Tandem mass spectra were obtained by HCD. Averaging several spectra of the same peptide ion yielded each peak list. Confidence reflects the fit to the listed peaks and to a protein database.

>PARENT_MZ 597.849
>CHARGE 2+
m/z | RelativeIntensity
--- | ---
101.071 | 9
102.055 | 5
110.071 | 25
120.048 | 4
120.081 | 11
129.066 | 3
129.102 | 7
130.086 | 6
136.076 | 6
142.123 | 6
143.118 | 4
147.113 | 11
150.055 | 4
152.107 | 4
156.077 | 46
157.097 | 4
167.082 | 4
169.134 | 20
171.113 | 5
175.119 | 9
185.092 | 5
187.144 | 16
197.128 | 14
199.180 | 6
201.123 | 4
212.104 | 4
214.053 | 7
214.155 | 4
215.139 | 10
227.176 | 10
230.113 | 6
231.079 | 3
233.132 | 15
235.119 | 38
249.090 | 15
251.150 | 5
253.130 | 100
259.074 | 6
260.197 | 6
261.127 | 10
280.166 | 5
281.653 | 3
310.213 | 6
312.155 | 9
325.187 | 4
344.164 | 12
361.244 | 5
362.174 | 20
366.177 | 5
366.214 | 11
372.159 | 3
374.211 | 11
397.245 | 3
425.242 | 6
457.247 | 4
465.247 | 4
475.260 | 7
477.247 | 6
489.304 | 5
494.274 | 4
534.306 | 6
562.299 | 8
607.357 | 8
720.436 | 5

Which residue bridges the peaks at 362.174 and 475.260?
The match is leucine or isoleucine (L/I): gap 113.086, residue mass 113.084.

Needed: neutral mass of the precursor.
The m/z less the proton mass (1.00728), all multiplied by 2, is 1193.683 Da.

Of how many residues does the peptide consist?
A total of 10 residues.

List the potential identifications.
- LTM[+15.9949]LLLQLPH [0.99]

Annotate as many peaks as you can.
mz,ion
156.077,y(1)
253.130,y(2)
366.214,y(3)
494.274,y(4)
607.357,y(5)
720.436,y(6)
215.139,b(2)
362.174,b(3)
475.260,b(4)
235.119,y(2)-H2O
477.247,y(4)-NH3
197.128,b(2)-H2O
344.164,b(3)-H2O
457.247,b(4)-H2O
187.144,a(2)
199.180,LL-CO internal
227.176,LL internal
231.079,TM[+15.9949]-H2O internal
233.132,M[+15.9949]L-CO internal
249.090,TM[+15.9949] internal
261.127,M[+15.9949]L internal
374.211,M[+15.9949]LL internal
101.071,Q immonium
110.071,H immonium

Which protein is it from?
Aspartate--ammonia ligase (asnA, P00963), residues 300 to 309.

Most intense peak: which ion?
At m/z 253.130: y(2), corresponding to the last 2 residues (PH), charge 1+.

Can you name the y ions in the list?
y1, y2, y3, y4, y5 and y6.